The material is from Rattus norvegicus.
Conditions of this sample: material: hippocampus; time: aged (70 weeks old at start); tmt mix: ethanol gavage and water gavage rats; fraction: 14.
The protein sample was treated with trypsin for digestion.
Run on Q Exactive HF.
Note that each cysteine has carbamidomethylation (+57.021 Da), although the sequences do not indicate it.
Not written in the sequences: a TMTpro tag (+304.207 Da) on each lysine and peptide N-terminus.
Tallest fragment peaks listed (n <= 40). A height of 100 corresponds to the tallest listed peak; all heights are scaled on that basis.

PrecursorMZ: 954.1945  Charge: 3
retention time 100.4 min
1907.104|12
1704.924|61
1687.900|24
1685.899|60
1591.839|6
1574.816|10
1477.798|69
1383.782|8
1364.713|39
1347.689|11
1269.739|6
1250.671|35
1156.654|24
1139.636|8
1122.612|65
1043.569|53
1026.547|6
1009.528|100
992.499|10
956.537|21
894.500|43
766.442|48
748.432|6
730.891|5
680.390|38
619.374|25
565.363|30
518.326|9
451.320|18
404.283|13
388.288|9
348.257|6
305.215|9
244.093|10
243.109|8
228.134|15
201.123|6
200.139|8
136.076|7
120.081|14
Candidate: VNTFQDLQNLNLLSLYDNK
Match confidence: 0.99
Modifications: only the fixed ones | Chemical formula: C116[13C]14H208N28[15N]4O39 | Explained intensity: 90% | Backbone bonds with an ion: 17 of 18 | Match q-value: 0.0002 | Taxon: Rattus norvegicus
Peak assignments: 451.320 [y1], 565.363 [y2], 680.390 [y3], 956.537 [y5], 1043.569 [y6], 1156.654 [y7], 1269.739 [y8], 1383.782 [y9], 404.283 [b1], 518.326 [b2], 619.374 [b3], 766.442 [b4], 894.500 [b5], 1009.528 [b6], 1122.612 [b7], 1250.671 [b8], 1364.713 [b9], 1477.798 [b10], 1591.839 [b11], 1704.924 [b12], 1026.547 [y6-NH3], 1139.636 [y7-NH3], 748.432 [b4-H2O], 992.499 [b6-NH3], 1347.689 [b9-NH3], 1574.816 [b11-NH3], 1687.900 [b12-NH3], 200.139 [int. NL-CO], 201.123 [int. LS], 228.134 [int. NL], 243.109 [int. QN], 244.093 [int. QD], 120.081 [F immonium], 136.076 [Y immonium], 305.215 [tag ion]